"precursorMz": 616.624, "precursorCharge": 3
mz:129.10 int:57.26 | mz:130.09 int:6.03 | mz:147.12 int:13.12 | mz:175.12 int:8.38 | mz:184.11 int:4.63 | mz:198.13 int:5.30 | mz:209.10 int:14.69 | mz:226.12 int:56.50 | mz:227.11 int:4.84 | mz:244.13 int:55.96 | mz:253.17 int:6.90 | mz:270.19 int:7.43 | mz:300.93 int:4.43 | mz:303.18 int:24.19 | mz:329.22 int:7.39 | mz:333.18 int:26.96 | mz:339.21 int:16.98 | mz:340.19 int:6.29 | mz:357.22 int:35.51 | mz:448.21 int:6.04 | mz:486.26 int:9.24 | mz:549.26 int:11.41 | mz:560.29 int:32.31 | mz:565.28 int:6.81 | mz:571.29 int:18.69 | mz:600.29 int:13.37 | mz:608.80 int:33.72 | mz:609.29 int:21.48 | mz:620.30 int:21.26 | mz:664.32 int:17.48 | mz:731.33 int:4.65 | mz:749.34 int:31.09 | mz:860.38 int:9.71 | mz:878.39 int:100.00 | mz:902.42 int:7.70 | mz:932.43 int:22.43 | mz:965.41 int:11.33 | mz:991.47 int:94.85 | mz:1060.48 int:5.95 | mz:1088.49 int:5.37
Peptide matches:
- GNVC(+57.02)HHHLDYQNPEK (prob. 60%)
- none of these (prob. 40%)
Measured neutral mass: 1846.850 Da
Assigned peaks: y1-17 at 130.09, y1 at 147.12, y4^2 at 244.13

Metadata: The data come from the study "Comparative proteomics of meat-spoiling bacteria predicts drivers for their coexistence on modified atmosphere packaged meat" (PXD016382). Conditions of this sample: material: bacterial cells; medium: meat simulation medium; time: exponential growth phase. Digestion protease: trypsin. MS2 spectra: HCD, acquired on Q Exactive HF-X.